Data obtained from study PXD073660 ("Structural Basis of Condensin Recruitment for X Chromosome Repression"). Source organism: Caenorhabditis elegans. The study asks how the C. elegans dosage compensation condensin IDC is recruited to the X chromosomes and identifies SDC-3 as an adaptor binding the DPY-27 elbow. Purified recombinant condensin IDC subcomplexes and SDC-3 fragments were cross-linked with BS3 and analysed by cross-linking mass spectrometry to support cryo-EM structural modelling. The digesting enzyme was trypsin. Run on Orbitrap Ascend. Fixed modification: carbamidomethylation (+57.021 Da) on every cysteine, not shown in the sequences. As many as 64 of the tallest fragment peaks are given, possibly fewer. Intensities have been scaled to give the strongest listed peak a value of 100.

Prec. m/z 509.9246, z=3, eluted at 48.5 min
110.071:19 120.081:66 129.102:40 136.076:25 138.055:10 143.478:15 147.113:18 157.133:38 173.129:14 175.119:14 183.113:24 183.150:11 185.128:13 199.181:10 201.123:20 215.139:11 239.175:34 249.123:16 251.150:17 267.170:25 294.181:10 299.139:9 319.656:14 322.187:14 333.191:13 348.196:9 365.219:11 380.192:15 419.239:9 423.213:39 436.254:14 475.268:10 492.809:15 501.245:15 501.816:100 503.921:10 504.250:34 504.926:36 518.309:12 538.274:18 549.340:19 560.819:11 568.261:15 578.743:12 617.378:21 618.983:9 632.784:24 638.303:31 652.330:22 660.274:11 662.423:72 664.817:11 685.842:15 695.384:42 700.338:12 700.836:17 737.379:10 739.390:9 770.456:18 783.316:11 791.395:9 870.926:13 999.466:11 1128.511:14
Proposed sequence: KATVEDFVH(+15.99)YFR
Chance of being right: 35%
Interpreted peaks:
120.081  imm(F)
504.250  precursor-NH3+++
638.303  y4
136.076  imm(Y)
183.113  b2-NH3
110.071  imm(H)
700.836  y11++ 13C
1128.511  y8
175.119  y1
319.656  y4++
322.187  y2
700.338  y11++
999.466  y7
664.817  y10++
737.379  y5
503.921  precursor-H2O+++
791.395  b7